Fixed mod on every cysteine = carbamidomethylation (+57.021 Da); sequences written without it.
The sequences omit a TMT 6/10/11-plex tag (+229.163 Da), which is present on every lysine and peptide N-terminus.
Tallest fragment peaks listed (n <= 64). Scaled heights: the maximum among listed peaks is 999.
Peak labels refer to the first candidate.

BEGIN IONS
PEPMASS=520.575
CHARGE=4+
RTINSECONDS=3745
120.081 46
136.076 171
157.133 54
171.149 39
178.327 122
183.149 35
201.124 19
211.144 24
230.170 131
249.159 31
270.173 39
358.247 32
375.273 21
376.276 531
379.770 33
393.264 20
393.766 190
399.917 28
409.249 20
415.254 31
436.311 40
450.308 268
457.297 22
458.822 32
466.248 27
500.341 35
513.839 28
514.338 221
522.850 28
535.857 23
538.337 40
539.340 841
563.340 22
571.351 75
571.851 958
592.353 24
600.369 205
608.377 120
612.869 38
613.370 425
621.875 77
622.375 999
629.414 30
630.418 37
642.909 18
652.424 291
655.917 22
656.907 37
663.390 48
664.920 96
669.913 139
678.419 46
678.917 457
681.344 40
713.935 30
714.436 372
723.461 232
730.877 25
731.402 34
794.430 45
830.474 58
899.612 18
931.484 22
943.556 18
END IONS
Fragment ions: immonium Y 136.076, cleaved tag 230.170, y2 2+ 270.173, b2 2+ 358.247, y1 376.276, b3 2+ 393.766, b4 2+ 450.308, b5 2+ 514.338, y2 539.340, b6-NH3 2+ 563.340, b6 2+ 571.851, b7-H2O 2+ 613.370, b7 2+ 622.375, y3 652.424, b8-H2O 2+ 669.913, b8 2+ 678.917, b9 2+ 714.436, y4 723.461, b4 899.612
Proposed sequence: KQALQDTLALYK
Reliability: high, 99%
Competing matches: none found
PTMs: only the fixed ones | Chemical formula: C87[13C]12H166N19[15N]3O25 | Bonds covered: 10 of 11 | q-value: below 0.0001 | Observed mass: 2078.271 Da | Residues whose order the peaks leave open: K1-Q2

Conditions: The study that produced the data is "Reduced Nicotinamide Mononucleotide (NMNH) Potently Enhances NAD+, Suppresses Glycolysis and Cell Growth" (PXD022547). Sample organism: Homo sapiens. Experimental condition: material: cultured cells. Enzymatic digestion was performed using trypsin. Instrument and fragmentation method: Orbitrap Fusion Lumos, HCD.